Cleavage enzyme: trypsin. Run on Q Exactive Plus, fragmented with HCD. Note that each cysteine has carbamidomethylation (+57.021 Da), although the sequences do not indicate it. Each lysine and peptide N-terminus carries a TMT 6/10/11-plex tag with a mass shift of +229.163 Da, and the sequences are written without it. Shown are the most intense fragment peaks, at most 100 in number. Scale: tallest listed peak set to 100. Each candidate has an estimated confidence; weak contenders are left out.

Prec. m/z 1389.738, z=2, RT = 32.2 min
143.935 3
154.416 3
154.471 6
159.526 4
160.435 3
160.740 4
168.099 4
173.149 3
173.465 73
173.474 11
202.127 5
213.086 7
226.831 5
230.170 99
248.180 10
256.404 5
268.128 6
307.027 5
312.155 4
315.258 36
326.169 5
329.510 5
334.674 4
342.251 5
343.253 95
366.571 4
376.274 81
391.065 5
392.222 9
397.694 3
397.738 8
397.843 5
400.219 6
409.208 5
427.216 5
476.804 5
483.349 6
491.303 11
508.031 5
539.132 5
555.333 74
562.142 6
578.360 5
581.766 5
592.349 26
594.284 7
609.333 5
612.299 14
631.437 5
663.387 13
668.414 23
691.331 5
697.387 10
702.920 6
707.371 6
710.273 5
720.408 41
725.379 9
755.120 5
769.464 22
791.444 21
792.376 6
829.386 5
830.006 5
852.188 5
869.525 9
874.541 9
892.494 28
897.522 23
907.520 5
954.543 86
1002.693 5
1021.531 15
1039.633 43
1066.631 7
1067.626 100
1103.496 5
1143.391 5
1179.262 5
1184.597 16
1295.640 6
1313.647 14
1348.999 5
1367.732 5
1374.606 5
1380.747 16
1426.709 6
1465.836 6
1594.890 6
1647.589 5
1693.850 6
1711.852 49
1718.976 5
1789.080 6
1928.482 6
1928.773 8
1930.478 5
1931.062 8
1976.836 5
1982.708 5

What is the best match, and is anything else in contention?
LPDLTQGIPSTLEYETAGATDK (99%)

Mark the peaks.
internal-PD 213.086
tag ion 230.170
a1 315.258
internal-PDL 326.169
b1 343.253
y1 376.274
internal-LTQG 400.219
internal-PDLT 427.216
y2 491.303
b3 555.333
y3 592.349
internal-PDLTQG 612.299
y4 663.387
b4 668.414
internal-PSTLEY 691.331
y5 720.408
b5 769.464
y6 791.444
a6 869.525
y7 892.494
b6 897.522
b7 954.543
y8 1021.531
a8 1039.633
b8 1067.626
y9 1184.597
y10-H2O 1295.640
y10 1313.647
parent-H2O++ 1380.747
y11 1426.709
b12 1465.836
b13 1594.890
y14-H2O 1693.850
y14 1711.852

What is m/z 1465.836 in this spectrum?
The ion b12 accounts for m/z 1465.836: the first 12 residues (LPDLTQGIPSTL), charge 1+.

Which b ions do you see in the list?
b1, b3, b4, b5, b6, b7, b8, b12 and b13.

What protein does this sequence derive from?
Mitochondrial import inner membrane translocase subunit TIM50 (CTHT_0074700, G0SI68, Chaetomium thermophilum), residues 97 to 118.